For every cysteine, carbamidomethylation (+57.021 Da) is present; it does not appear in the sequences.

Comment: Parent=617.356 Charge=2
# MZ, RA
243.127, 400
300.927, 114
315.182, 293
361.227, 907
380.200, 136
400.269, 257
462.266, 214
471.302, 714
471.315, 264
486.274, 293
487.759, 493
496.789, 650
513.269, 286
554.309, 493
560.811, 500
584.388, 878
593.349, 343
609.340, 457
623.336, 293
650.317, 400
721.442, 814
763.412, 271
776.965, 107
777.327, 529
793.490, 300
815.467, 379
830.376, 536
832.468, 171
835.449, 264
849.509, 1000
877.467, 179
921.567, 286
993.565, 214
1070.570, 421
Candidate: IEAAGAHLARPK
Confidence in the match: 99%
Formula: C54H92N18O15 | Calculated monoisotopic mass: 1232.6990 Da | Bond coverage: 6 of 11 | Order taken from the database: E2-A4, G5-A6, R10-K12
Fragment assignments:
mz,ion
400.269,y3
471.302,y4
584.388,y5
721.442,y6
361.227,y6(2+)
849.509,y8
560.811,y11(2+)
513.269,b6
650.317,b7
763.412,b8
832.468,y8-NH3
1070.570,b11-NH3

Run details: Material from Caulobacter vibrioides NA1000 was analysed. Conditions of this sample: strain: NA1000; material: whole cells. Cleaved with trypsin. Spectrometer: timsTOF Pro.